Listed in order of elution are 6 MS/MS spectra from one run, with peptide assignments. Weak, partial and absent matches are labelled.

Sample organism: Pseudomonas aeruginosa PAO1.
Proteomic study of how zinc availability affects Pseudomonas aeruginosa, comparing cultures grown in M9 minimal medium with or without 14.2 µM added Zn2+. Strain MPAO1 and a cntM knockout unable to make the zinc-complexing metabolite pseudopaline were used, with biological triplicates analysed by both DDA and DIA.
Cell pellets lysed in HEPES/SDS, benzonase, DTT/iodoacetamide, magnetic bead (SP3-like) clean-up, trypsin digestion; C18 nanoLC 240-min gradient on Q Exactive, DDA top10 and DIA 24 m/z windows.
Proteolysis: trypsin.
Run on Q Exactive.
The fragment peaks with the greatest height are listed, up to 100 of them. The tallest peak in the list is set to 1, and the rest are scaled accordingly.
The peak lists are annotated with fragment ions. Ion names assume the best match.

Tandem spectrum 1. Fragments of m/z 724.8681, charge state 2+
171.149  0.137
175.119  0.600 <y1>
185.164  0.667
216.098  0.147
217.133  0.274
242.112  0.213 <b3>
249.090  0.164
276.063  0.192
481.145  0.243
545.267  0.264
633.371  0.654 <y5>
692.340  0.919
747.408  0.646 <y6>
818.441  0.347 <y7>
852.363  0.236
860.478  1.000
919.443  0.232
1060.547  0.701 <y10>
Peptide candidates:
1) SGPFGGQANPYVVR (0.90)
Precursor mass error: +0.6 ppm | Matched intensity: 41% | Bonds covered: 6 of 13

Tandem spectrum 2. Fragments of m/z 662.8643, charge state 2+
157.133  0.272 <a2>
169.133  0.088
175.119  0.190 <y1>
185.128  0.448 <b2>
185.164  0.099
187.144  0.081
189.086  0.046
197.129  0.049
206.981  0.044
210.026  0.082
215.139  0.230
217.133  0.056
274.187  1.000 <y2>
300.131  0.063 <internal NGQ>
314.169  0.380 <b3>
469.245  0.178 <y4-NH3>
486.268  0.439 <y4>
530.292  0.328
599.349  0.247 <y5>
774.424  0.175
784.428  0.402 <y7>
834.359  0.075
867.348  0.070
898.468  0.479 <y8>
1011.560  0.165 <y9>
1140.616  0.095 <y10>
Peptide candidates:
1) LAELNGQLPDVR (0.99)
Precursor mass error: -0.5 ppm | Matched intensity: 75% | Bonds covered: 8 of 11

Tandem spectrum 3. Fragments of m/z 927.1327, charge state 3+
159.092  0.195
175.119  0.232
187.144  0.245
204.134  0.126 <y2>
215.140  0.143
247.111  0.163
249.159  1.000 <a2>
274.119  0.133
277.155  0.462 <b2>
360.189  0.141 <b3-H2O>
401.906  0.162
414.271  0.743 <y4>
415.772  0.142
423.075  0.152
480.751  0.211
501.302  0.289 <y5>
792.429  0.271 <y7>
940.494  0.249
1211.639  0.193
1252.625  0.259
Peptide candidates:
1) LYTTNFTESELKDLNAFYQSPLGK (0.60)
2) another sequence or form (0.40)

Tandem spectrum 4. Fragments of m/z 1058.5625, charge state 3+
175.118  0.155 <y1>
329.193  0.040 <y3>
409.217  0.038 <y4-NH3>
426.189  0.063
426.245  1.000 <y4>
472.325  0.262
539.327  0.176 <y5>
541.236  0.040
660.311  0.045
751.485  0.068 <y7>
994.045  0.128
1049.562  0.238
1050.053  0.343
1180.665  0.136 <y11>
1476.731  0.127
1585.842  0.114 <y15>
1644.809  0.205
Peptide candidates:
1) LC(+57.02)ANVPAQHAIQTALGGYQSINDLVLPPGR (0.60)
2) another sequence or form (0.40)

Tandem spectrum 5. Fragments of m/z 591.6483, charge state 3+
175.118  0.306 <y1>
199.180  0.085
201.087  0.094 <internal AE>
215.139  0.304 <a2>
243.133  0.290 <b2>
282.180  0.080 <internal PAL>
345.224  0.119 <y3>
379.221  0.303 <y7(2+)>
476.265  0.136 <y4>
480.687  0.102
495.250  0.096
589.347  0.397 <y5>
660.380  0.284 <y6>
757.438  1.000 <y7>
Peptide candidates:
1) ELIIAESEMPALMGLR (0.90)
Precursor mass error: +1.0 ppm | Matched intensity: 92% | Bonds covered: 7 of 15

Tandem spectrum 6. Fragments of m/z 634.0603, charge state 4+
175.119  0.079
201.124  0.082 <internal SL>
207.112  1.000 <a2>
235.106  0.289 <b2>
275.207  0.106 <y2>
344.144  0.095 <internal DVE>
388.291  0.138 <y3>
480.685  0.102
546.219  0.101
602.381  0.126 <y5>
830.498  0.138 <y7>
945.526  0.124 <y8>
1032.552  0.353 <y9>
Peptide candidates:
1) YAFTDHFNASLYASDVEDVLKK (0.90)
Precursor mass error: -2.0 ppm | Matched intensity: 90% | Bonds covered: 7 of 21